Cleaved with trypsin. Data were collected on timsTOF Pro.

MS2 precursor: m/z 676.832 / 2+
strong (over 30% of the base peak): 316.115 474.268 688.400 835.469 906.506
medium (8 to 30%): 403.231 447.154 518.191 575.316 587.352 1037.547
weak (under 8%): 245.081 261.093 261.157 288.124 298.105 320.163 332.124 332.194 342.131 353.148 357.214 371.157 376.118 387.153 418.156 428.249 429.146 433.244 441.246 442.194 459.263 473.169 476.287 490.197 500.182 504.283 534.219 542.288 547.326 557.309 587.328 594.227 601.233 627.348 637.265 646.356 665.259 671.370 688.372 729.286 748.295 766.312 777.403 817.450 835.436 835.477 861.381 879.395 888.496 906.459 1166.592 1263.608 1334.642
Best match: ADEMAFTLAAANK
Confidence: 0.99
Alternatives: none found
Modified residues: none
Molecular formula: C58H93N15O20S
Monoisotopic mass: 1351.6442 Da
Explained intensity: 79%
Cleavages seen: 10 of 12
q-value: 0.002
Specificity: one end was not made by the enzyme
Residues whose order the peaks leave open: A1-D2, N12-K13
Ion assignments:
261.157 → y_2
332.194 → y_3
403.231 → y_4
474.268 → y_5
587.352 → y_6
688.400 → y_7
835.469 → y_8
906.506 → y_9
1037.547 → y_10
1166.592 → y_11
316.115 → b_3
447.154 → b_4
518.191 → b_5
665.259 → b_6
766.312 → b_7
879.395 → b_8
671.370 → y_7-NH3
888.496 → y_9-H2O
1263.608 → y_12-H2O
298.105 → b_3-H2O
429.146 → b_4-H2O
500.182 → b_5-H2O
748.295 → b_7-H2O
861.381 → b_8-H2O
490.197 → a_5
637.265 → a_6
261.093 → int(EM)
320.163 → int(AFT)
357.214 → int(TLAA)
376.118 → int(DEM)
433.244 → int(AFTL)